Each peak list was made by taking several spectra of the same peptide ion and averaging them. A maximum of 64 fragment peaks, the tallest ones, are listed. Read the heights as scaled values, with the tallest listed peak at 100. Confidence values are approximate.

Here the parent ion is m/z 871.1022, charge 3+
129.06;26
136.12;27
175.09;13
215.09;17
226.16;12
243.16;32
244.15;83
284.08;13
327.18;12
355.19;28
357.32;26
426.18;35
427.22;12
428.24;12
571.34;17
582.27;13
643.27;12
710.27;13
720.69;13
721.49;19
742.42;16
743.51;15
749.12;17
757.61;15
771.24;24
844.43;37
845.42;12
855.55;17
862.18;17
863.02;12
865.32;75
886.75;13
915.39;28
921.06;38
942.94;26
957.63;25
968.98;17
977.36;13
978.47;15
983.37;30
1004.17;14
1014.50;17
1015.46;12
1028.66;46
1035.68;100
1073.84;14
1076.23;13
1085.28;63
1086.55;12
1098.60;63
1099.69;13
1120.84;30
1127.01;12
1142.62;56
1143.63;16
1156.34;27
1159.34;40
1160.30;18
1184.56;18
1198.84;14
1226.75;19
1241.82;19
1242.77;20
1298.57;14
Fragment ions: 129.06 = y1-H2O | 226.16 = b2-H2O or y2-H2O | 244.15 = y2 or b2 | 284.08 = b3-NH3 | 355.19 = b4-NH3 | 357.32 = y3 | 426.18 = b5-NH3 | 427.22 = b5-NH3 isotope | 710.27 = b8-NH3 | 757.61 = b15^2 | 771.24 = y22^3 or y14^2 | 865.32 = precursor-H2O^3 | 942.94 = y17^2 | 978.47 = y18^2 | 1004.17 = b20-H2O^2 | 1035.68 = y19^2 | 1085.28 = y20^2 | 1098.60 = y10 | 1099.69 = y10 isotope | 1120.84 = y21^2 | 1156.34 = y22^2 | 1184.56 = b23^2 or y23^2 | 1226.75 = y11
Proposed sequence: QN(+0.98)GAAVNAEDVDSLKPGDEIMVLPK, probability 99%
Modifications: deamidation on N2
Molecular formula: C111H183N29O41S
Share of listed intensity explained: 48%
Backbone bonds with an ion: 9 of 24

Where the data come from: Sampled organism(s): Escherichia coli. Fragmentation type: HCD. Expect fragment mass errors of up to 0.5 m/z.